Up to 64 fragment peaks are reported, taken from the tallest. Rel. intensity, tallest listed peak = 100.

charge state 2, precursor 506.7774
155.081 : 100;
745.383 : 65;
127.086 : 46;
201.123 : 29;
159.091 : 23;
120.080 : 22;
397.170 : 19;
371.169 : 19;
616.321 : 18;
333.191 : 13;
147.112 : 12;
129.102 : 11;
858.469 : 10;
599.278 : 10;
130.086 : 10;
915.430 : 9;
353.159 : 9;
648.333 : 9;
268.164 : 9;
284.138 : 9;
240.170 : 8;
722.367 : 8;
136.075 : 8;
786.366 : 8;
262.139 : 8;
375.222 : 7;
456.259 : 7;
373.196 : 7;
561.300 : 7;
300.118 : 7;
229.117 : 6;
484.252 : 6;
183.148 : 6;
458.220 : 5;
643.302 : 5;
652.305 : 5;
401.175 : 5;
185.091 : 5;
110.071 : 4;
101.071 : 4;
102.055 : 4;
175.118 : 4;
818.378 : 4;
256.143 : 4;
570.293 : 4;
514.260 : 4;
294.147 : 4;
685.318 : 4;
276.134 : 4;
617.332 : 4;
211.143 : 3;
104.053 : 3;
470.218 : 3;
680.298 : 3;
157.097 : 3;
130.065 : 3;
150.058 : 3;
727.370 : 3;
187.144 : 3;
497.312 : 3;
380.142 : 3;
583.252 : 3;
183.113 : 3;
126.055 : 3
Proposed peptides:
- GPLPSWIDK, 99%
Modifications: none
Chemical formula: C48H73N11O13
Share of listed intensity explained: 66%
Cleavages seen: 7 of 8
Residues whose order the peaks leave open: G1-P2
Fragment ions: 127.086 [a2], 129.102 [y1-H2O], 130.086 [y1-NH3], 147.112 [y1], 155.081 [b2], 157.097 [int PS-CO], 159.091 [imm. W], 183.148 [int PL-CO], 185.091 [int PS], 201.123 [int ID-CO], 211.143 [int PL], 229.117 [int ID], 240.170 [a3], 262.139 [y2], 268.164 [b3], 353.159 [int PSW-H2O], 371.169 [int PSW], 373.196 [y6++], 375.222 [y3], 484.252 [int LPSW], 561.300 [y4], 599.278 [int PSWID], 648.333 [y5], 727.370 [y6-H2O], 745.383 [y6], 858.469 [y7]

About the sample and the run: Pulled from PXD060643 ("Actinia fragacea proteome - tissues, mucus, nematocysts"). The specimen is from Actinia fragacea. Recorded for this sample: extract: SDT buffer protein extract, trypsin digest. The protease here was trypsin. Instrument of acquisition: Q Exactive HF.